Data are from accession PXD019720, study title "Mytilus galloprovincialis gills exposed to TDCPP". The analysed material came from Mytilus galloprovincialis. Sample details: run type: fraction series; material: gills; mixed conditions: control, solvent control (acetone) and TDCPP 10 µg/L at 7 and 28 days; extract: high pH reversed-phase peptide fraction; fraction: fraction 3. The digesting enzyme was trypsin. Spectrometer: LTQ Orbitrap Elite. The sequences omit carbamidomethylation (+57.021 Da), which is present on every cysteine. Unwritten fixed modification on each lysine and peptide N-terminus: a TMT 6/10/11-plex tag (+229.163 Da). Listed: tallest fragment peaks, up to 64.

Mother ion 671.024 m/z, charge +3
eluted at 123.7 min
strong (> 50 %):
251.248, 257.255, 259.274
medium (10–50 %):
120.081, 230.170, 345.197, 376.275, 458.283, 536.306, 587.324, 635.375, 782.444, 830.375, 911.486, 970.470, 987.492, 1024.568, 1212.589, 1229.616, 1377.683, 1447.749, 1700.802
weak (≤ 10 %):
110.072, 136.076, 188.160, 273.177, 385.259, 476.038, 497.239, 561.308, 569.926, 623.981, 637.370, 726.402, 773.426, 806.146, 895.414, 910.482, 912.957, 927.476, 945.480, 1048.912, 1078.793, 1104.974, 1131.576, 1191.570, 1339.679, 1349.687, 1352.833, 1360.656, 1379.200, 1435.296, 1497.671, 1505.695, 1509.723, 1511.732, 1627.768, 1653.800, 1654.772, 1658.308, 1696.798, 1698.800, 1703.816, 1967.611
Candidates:
1) DIEREDIEFVCK (prob. 0.99)
Formula: C82[13C]8H145N19[15N]2O28S
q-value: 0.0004
Protein: T-complex protein 1 subunit delta (MGAL_10B055591, A0A8B6FRQ3)
Order not fixed by the main ion series: R4-D6
Explained peaks: 120.081 -> F immonium; 230.170 -> tag ion; 345.197 -> b1; 376.275 -> y1; 458.283 -> b2; 536.306 -> y2; 587.324 -> b3; 635.375 -> y3; 726.402 -> b4-NH3; 782.444 -> y4; 911.486 -> y5; 970.470 -> b6-NH3; 987.492 -> b6; 1024.568 -> y6; 1212.589 -> b8-NH3; 1229.616 -> b8